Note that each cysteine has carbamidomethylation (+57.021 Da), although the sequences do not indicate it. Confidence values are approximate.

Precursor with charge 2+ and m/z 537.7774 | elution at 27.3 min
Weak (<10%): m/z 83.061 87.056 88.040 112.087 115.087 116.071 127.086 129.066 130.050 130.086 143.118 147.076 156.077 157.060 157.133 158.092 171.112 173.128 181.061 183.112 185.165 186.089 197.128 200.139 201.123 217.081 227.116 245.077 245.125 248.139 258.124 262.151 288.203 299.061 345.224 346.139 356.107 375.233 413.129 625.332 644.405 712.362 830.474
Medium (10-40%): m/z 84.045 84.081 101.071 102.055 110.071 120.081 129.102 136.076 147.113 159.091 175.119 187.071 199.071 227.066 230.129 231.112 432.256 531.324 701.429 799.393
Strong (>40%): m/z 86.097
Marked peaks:
84.045,imm. E-H2O
86.097,imm. L/I
88.040,imm. D
102.055,a1
112.087,imm. R-NH3
158.092,y1-NH3
175.119,y1
217.081,a2
227.066,b2-H2O
245.077,b2
288.203,y2
345.224,y3
356.107,b3-H2O
413.129,b4-H2O
432.256,y4
531.324,y5
644.405,y6
701.429,y7
830.474,y8
Peptide candidates: {"EDEGLVSGIR": 0.99}
Modified residues: none | Theoretical neutral mass: 1073.5353 Da | Error: +4.6 ppm | Matched intensity: 43% | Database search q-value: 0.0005 | Observed mass: 1073.540 Da
Likely co-fragmented peptide: QFSSSYLSR (2+, m/z 537.76): y2 262.151, y3 375.233, y5 625.332, y6 712.362, y7 799.393

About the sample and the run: Proteolysis: trypsin. Fragmentation was done with HCD.